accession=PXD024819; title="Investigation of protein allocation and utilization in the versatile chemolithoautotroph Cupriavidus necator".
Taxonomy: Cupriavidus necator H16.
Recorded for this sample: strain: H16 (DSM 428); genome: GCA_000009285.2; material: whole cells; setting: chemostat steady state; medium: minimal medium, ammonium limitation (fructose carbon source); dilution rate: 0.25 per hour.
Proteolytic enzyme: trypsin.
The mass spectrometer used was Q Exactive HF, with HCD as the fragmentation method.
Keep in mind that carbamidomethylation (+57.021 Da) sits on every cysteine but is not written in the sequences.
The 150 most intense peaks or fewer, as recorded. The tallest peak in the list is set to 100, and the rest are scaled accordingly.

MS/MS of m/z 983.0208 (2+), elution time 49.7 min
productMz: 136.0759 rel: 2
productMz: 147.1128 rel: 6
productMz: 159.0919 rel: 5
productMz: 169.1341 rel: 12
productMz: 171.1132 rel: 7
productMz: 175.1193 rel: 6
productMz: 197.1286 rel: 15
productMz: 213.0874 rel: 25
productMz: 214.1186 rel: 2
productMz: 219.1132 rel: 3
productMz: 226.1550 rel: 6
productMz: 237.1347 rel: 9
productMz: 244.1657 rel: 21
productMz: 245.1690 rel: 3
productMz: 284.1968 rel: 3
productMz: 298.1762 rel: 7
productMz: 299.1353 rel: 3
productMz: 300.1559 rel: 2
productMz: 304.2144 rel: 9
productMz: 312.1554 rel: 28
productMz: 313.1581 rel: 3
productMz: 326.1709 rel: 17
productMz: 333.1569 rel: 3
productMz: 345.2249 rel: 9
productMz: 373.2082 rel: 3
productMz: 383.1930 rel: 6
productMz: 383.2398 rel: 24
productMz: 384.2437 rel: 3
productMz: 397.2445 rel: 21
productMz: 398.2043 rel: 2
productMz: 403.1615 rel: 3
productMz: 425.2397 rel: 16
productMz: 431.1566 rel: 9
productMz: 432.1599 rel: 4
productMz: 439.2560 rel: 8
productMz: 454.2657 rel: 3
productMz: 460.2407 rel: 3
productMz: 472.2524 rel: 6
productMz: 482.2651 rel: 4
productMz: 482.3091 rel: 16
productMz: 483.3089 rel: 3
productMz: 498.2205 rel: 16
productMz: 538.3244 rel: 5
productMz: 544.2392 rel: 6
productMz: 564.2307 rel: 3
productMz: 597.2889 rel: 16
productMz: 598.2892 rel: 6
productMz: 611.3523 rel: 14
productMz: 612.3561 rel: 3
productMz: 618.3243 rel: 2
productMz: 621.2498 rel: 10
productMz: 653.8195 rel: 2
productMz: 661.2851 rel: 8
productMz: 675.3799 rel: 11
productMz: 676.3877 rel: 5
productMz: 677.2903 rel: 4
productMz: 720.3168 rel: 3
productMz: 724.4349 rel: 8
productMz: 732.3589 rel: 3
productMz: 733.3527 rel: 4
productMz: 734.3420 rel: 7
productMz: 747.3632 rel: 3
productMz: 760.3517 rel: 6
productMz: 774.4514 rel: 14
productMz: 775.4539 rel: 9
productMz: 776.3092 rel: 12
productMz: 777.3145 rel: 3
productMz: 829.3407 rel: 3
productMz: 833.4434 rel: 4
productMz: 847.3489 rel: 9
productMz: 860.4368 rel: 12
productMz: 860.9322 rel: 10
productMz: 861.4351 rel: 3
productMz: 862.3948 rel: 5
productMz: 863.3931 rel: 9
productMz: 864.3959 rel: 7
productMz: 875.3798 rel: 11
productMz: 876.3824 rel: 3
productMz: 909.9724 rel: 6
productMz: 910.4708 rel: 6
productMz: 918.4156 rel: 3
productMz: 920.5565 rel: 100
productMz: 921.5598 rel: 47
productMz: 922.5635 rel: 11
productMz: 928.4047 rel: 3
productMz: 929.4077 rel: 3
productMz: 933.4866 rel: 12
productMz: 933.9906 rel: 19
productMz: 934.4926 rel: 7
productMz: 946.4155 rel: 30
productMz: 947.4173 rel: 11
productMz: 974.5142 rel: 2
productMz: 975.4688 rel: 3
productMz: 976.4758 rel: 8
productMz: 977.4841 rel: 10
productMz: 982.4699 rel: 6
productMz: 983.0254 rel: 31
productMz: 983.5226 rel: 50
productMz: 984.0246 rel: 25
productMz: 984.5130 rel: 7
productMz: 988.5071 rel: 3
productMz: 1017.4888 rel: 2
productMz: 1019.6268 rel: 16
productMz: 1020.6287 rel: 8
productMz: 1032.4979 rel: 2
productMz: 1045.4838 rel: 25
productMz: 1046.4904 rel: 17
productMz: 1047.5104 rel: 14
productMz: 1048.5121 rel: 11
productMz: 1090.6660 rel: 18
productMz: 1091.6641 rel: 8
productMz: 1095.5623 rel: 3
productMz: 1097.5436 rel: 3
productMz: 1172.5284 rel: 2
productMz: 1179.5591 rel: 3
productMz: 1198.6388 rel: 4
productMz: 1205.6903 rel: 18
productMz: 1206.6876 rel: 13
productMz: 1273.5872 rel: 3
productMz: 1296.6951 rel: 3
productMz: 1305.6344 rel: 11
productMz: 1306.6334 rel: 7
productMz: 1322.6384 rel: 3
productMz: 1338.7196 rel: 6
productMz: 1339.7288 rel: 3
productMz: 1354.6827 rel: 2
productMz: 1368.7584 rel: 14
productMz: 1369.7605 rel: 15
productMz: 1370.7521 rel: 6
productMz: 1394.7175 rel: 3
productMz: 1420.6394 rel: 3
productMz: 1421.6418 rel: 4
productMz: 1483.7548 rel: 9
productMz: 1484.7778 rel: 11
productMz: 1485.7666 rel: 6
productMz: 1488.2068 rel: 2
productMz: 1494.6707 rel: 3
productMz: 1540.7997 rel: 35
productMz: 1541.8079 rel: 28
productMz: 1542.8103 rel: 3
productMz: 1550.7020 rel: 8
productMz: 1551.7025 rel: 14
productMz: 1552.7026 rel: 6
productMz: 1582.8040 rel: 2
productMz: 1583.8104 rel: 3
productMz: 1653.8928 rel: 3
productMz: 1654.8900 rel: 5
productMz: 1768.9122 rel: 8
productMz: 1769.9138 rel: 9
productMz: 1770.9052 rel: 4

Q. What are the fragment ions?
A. y1+ +K 147.1128 | y3+ +HV 383.2398 | y4+ +V 482.3091 | y5+ +E 611.3523 | y6+ +I 724.4349 | y8+ +PV 920.5565 | y9+ +V 1019.6268 | y10+ +A 1090.6660 | y11+ +D 1205.6903 | y12+ +Y 1368.7584 | y14+ +GD 1540.7997 | y15+ +I 1653.8928 | y16+ +D 1768.9122 | y17++ +P 933.4866 | b2+ +VP 197.1286 | b3+ +D 312.1554 | b4+ +I 425.2397 | b5+ +G 482.2651 | b6+ +D 597.2889 | b7+ +Y 760.3517 | b8+ +D 875.3798 | b9+ +A 946.4155 | b10+ +V 1045.4838 | b13+ +PVI 1354.6827 | b15+ +EV 1582.8040 | b16++ +H 860.4368 | b17++ +V 909.9724 | b9-H2O+ 928.4047 | a2+ 169.1341 | a4+ 397.2445 | a5+ 454.2657 | a7+ 732.3589 | a9+ 918.4156 | a10+ 1017.4888 | prec-NH3++ 974.5142 | prec++ 983.0254 | internal IG 171.1132 | internal PD 213.0874 | internal VH 237.1347 | internal PDI 326.1709 | internal PDIG 383.1930 | internal PVIE 439.2560 | internal PDIGD 498.2205 | internal PVIEV 538.3244 | internal PDIGDY 661.2851 | internal PVIEVH 675.3799 | Y immonium 136.0759 | b3+ isotope 313.1581 | y3+ isotope 384.2437 | y4+ isotope 483.3089 | b6+ isotope 598.2892 | y5+ isotope 612.3561 | internal PVIEVH isotope 676.3877 | b16++ isotope 860.9322 | b16++ 2nd isotope 861.4351 | b8+ isotope 876.3824 | b17++ isotope 910.4708 | y8+ isotope 921.5598 | y8+ 2nd isotope 922.5635 | b9-H2O+ isotope 929.4077 | y17++ isotope 933.9906 | y17++ 2nd isotope 934.4926 | b9+ isotope 947.4173 | prec++ isotope 983.5226 | prec++ 2nd isotope 984.0246 | y9+ isotope 1020.6287 | b10+ isotope 1046.4904 | y10+ isotope 1091.6641 | y11+ isotope 1206.6876 | y12+ isotope 1369.7605 | y12+ 2nd isotope 1370.7521 | y14+ isotope 1541.8079 | y14+ 2nd isotope 1542.8103 | b15+ isotope 1583.8104 | y16+ isotope 1769.9138 | y16+ 2nd isotope 1770.9052

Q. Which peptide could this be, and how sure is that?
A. VPDIGDYDAVPVIEVHVK (99%)

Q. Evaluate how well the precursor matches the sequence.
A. The calculated m/z comes out at 983.0200, for an error of +0.8 ppm.

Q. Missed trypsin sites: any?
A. No missed cleavages.

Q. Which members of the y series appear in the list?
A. y1, y3, y4, y5, y6, y8, y9, y10, y11, y12, y14, y15, y16 and y17.

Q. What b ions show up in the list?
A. b2, b3, b4, b5, b6, b7, b8, b9, b10, b13, b15, b16 and b17.